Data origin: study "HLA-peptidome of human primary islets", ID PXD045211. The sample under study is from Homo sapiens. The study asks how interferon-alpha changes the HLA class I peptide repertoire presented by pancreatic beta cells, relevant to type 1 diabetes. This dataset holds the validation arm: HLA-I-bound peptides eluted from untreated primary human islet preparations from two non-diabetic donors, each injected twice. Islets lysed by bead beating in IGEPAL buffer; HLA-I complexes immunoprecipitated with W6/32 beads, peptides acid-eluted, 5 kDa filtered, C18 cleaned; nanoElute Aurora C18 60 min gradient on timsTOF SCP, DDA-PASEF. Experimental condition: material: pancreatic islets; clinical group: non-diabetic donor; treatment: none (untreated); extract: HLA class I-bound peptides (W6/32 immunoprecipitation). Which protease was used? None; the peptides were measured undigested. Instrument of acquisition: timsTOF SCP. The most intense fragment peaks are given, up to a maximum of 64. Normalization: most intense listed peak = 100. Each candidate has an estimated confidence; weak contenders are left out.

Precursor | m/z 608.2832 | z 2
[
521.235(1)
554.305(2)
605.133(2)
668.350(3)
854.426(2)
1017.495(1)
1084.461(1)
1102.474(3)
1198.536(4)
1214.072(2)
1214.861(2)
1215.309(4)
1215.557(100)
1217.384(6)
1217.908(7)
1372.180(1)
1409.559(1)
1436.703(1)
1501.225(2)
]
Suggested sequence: [Gln->pyro-Glu]-QSYWNHREL
Match confidence: 90%
Formula: C55H74N16O16
Monoisotopic mass: 1214.5469 Da
Precursor mass error: +4.1 ppm
Bonds covered: 5 of 8
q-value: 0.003
Protein match: Chromodomain-helicase-DNA-binding protein 4 (CHD4, Q14839)
Order not shown by the fragments: Q1-S2, H6-E8
Interpreted peaks: 1215.557 prec | 668.350 y5 | 554.305 y4 | 854.426 y6 | 1017.495 y7 | 1084.461 b8